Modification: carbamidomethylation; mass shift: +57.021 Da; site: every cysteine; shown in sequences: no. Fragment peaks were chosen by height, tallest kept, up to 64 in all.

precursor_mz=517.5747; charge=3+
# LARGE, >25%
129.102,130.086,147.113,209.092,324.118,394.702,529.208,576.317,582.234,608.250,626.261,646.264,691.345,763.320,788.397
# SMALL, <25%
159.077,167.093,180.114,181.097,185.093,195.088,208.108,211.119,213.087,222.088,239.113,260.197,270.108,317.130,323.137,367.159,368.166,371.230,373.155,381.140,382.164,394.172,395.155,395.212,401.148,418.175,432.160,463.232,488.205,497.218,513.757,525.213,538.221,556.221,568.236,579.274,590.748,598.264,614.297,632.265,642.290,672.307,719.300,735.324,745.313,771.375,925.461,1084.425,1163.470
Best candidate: QPDAMT(-18.01)HPDGMQIK [favoured]; QPD(-18.01)AMTHPDGMQIK [outside chance]
Precursor neutral mass: 1549.702 Da
Fragment assignments for the first candidate: 147.113 is y1 | 260.197 is y2 | 576.317 is y5 | 691.345 is y6 | 788.397 is y7 | 394.702 is y7^2+ | 925.461 is y8 | 463.232 is y8^2+ | 626.261 is b6 | 763.320 is b7 | 382.164 is b7^2+ | 488.205 is b9^2+ | 1163.470 is b11 | 582.234 is b11^2+ | 646.264 is b12^2+ | 129.102 is y1-18 | 130.086 is y1-17 | 371.230 is y3-17 | 771.375 is y7-17 | 208.108 is b2-18 | 209.092 is b2-17 | 323.137 is b3-18 | 324.118 is b3-17 | 394.172 is b4-18 | 395.155 is b4-17 | 525.213 is b5-18 | 608.250 is b6-18 | 745.313 is b7-18 | 373.155 is b7-18^2+ | 598.264 is a6 | 735.324 is a7 | 185.093 is PD-28 internal | 213.087 is PD internal | 270.108 is PDG internal | 317.130 is GMQ internal | 401.148 is DAMT(-18.01) internal | 529.208 is PDGMQ internal | 642.290 is PDGMQI internal

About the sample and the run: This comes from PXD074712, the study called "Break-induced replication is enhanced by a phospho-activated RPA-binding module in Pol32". Species listed for the study: Escherichia coli and Saccharomyces cerevisiae. The sample: material: recombinant Trx-Pol32 RBM (aa 248-264) fusion protein expressed in E. coli; treatment: in vitro kinase reaction with TAP-tagged Cka2. Peptides were generated by digestion with trypsin. The fragmentation method was HCD, and the measurements were made on Orbitrap Exploris 480.